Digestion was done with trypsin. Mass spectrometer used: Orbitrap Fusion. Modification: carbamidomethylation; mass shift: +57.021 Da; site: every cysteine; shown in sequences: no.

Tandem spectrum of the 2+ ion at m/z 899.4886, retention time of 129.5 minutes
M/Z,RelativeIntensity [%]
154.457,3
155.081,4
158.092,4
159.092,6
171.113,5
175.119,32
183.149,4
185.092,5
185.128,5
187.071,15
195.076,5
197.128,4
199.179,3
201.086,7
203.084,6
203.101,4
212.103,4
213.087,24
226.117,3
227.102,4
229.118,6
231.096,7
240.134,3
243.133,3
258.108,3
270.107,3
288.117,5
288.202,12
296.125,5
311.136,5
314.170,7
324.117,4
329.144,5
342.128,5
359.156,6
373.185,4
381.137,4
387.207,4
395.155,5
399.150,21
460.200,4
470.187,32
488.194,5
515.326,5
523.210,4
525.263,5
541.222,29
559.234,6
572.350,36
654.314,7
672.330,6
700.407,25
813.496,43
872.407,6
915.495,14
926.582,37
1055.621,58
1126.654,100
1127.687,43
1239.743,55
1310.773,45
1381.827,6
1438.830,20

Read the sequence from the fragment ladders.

A precursor at m/z 899.4886 with charge 2+ means a neutral mass of 1796.963 Da.

y ions: C-terminus first, starting mass water plus a proton (19.018):
y1 175.119: +156.101 = R
y2 288.202: +113.083 = L/I
y4 515.326: +227.124 = a gap that may be A + R, or L/I + N, or Q + V (this step gives no order)
y5 572.350: +57.024 = G
y6 700.407: +128.057 = Q
y7 813.496: +113.089 = L/I
y8 926.582: +113.086 = L/I
y9 1055.621: +129.039 = E
y10 1126.654: +71.033 = A
y11 1239.743: +113.089 = L/I
y12 1310.773: +71.030 = A
y13 1381.827: +71.054 = A
y14 1438.830: +57.003 = G
MH+ exceeds the last y ion by 359.14, corresponding to residues not identified by this step

b-ion series, N-terminus onward, starting at 1.007 (a proton):
b2 231.096: +230.089 = a gap that may be E + T (this step gives no order)
b ion 488.194: +257.098 = a gap that may be A + W, or C(+57.02) + P, or E + Q (this step gives no order)
b ion 559.234: +71.040 = A
b ion 672.330: +113.096 = L/I
b ion 872.407: +200.077 = a gap that may be A + E (this step gives no order)

b 231.096 plus y 1438.830 differs from the neutral mass plus two protons by 129.05 = E

Result: <gap 230.089>EGAALAELLQG<gap 227.124>LR, incomplete where a mass is shown. Any L could be I.

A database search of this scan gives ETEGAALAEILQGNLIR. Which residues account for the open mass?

- ET: calculated 230.090, observed 230.089
- NL: calculated 227.127, observed 227.124
Whole peptide: calculated 1796.963 Da, measured 1796.963.

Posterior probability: 99%
Interpreted peaks:
158.092,y1-NH3
175.119,y1
185.128,AL internal
187.071,EG internal
201.086,AE internal
203.101,a2
213.087,b2-H2O
231.096,b2
243.133,EI internal
258.108,EGA internal
270.107,TEG-H2O internal
288.117,TEG internal
288.202,y2
314.170,LAE internal
329.144,EGAA internal
342.128,b3-H2O
359.156,TEGA internal
399.150,b4-H2O
460.200,a5
470.187,b5-H2O
488.194,b5
515.326,y4
541.222,b6-H2O
559.234,b6
572.350,y5
654.314,b7-H2O
672.330,b7
700.407,y6
813.496,y7
872.407,b9
926.582,y8
1055.621,y9
1126.654,y10
1239.743,y11
1310.773,y12
1381.827,y13
1438.830,y14